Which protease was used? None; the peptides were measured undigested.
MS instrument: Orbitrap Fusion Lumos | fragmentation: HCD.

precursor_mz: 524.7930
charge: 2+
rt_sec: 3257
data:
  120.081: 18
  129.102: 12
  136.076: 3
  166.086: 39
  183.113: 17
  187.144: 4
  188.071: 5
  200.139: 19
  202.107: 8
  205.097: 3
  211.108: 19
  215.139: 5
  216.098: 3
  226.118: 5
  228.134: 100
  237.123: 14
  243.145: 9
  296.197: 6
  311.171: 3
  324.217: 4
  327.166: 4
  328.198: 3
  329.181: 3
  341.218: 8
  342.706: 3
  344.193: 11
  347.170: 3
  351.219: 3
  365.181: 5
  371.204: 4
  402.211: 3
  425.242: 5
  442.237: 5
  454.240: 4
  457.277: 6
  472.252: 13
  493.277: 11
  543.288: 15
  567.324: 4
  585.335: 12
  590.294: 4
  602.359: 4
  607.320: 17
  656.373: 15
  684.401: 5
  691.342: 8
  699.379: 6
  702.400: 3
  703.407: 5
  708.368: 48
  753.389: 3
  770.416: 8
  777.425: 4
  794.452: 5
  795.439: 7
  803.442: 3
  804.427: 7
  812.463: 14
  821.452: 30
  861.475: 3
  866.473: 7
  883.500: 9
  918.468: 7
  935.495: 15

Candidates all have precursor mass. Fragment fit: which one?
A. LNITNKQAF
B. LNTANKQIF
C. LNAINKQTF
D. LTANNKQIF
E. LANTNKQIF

Answer: A
Ion matches (b and y): 14 for A, 7 for B, 5 for C, 5 for D and 4 for E.

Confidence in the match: very strong
Peaks accounted for:
- b2, 228.134
- y6, 708.368
- y1, 166.086
- y7, 821.452
- b2-NH3, 211.108
- a2, 200.139
- F immonium, 120.081
- y5, 607.320
- y8, 935.495
- b7, 812.463
- y2, 237.123
- int TNKQ, 472.252
- y4, 493.277
- int TNK, 344.193
- b8, 883.500
- int NK, 243.145
- y6-NH3, 691.342
- b3, 341.218
- y7-NH3, 804.427
- y8-NH3, 918.468
- b7-NH3, 795.439
- b8-NH3, 866.473
- int ITNK, 457.277
- int IT, 215.139
- b7-H2O, 794.452
- b6, 684.401
- int NKQA, 442.237
- b4-NH3, 425.242
- y3, 365.181
- int NKQ, 371.204
- int IT-CO, 187.144
- y5-NH3, 590.294
- int NIT, 329.181
- int KQA, 328.198
- int NIT-H2O, 311.171
- b6++, 342.706
- y3-H2O, 347.170
- y7-H2O, 803.442
- int TN, 216.098